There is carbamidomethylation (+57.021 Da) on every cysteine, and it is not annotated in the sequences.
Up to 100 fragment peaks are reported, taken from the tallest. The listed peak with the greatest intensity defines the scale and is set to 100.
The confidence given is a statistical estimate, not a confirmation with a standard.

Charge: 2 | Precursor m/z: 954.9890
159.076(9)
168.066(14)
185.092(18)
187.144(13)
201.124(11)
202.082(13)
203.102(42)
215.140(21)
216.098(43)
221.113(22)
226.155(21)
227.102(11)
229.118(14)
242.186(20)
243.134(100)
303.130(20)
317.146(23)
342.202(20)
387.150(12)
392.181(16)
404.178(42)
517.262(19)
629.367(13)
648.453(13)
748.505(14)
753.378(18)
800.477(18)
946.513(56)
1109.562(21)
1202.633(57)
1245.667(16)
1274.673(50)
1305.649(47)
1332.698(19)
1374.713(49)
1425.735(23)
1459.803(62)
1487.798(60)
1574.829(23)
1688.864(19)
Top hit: LDIYVWRGAQATLSNTT (confidence 90%)
Backbone bonds with an ion: 9 of 16; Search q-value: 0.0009; Source protein: Protein flightless-1 homolog (Flii, Q9JJ28); Position in protein: 654-670; Organism: Mus musculus; Measured neutral mass: 1907.963 Da; Order not fixed by the main ion series: L1-D2, Y4-V5, W6-R7, G8-Q10, A11-T12
Fragment annotation: y2 at 221.113, y12 at 1305.649, b2 at 229.118, b3 at 342.202, b7 at 946.513, b10 at 1202.633, b12 at 1374.713, b13 at 1487.798, b14 at 1574.829, b15 at 1688.864, y2-H2O at 203.102, y3-H2O at 317.146, y4-H2O at 404.178, y5-H2O at 517.262, a2 at 201.124, a13 at 1459.803, int. TL-CO at 187.144, int. SN at 202.082, int. TL at 215.140, int. NT at 216.098, int. SNT at 303.130, int. DIY at 392.181

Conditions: Protease treatment was omitted before the peptides were measured. The instrument used was Q Exactive.